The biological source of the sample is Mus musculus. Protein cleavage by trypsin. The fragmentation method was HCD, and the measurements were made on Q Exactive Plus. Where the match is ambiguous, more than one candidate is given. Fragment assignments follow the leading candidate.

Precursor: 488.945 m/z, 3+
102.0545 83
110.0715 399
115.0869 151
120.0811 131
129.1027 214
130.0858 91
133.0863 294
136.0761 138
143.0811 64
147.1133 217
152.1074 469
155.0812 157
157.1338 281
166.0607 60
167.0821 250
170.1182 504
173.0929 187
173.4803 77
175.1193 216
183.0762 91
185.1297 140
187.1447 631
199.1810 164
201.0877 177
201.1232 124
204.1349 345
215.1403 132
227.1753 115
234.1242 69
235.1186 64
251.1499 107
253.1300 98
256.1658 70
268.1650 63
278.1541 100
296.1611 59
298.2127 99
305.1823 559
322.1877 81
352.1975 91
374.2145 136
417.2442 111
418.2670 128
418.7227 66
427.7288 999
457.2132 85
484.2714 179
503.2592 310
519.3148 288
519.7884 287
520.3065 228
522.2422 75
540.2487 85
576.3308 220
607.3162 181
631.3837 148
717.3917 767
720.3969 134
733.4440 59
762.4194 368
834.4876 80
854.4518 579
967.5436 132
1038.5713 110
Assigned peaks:
  427.7288 y6++
  717.3917 y5+
  854.4518 y6+
  110.0715 immonium H
  503.2592 y4+
  519.7884 y8++
  576.3308 y9++
  175.1193 y1+
  173.0929 a2+
  484.2714 y7++
  201.0877 b2+
  374.2145 y3+
  967.5436 y7+
  1038.5713 y8+
  298.2127 internal-AIL
  183.0762 b2-H2O+
  102.0545 a1+
  322.1877 internal-AIH
  418.7227 y6-H2O++
  296.1611 b3-H2O+
Rank 1: EAILAIHK[hydroxyisobutyryl]EAQR
How sure: fairly confident, 90%
Close rivals: none close
Elemental formula: C64H109N19O20
Monoisotopic mass: 1463.8096 Da
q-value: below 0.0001
Source protein: Alpha-actinin-4 (Actn4, P57780)
Location: 586-597
Organism: Mus musculus
Neutral mass: 1463.813 Da